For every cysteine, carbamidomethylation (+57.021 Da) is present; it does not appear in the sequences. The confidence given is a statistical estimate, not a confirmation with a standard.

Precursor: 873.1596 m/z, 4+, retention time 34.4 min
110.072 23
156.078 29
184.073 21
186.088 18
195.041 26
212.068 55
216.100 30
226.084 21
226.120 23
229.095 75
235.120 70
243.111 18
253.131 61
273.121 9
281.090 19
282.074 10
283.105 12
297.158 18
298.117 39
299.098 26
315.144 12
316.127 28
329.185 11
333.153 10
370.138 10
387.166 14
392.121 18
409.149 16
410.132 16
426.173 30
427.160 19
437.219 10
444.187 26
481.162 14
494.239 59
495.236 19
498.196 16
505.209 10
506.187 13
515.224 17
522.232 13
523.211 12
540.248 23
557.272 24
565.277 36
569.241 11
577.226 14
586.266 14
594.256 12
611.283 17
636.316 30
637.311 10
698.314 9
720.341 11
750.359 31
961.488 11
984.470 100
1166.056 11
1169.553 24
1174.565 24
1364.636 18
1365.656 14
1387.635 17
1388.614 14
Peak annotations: [(156.08, "y1"), (253.13, "y2"), (437.22, "y4"), (494.24, "y5"), (565.28, "y6"), (636.32, "y7"), (750.36, "y8"), (984.47, "y10"), (1169.55, "y12"), (1387.64, "y14"), (1174.57, "y24++"), (229.10, "b2"), (316.13, "b3"), (444.19, "b4"), (557.27, "b5"), (235.12, "y2-H2O"), (1166.06, "y24-NH3++"), (212.07, "b2-NH3"), (298.12, "b3-H2O"), (299.10, "b3-NH3"), (426.17, "b4-H2O"), (427.16, "b4-NH3"), (540.25, "b5-NH3"), (611.28, "b6-NH3"), (698.31, "b7-NH3"), (186.09, "GQ internal"), (216.10, "SQ internal"), (226.12, "QP internal"), (243.11, "QN internal"), (273.12, "SGQ internal"), (297.16, "PQA internal"), (329.19, "SQI internal"), (387.17, "SGQN internal"), (110.07, "H immonium")]
Top hit: NNSQIASGQNQPQAAAGSHQLSMGQPHNAAGPSPH
Probability: 0.90
Molecular formula: C142H221N51O51S; Explained intensity: 71%; Bonds covered: 15 of 34; Source protein: Rho GTPase-activating protein 17 (ARHGAP17, Q68EM7); Residues: 593-627; Taxon: Homo sapiens; Order not shown by the fragments: A6-Q11, P12-L21, S22-M23, G24-Q25, P26-H27, P32-S33

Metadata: Sample species: Homo sapiens. Fragmentation by HCD.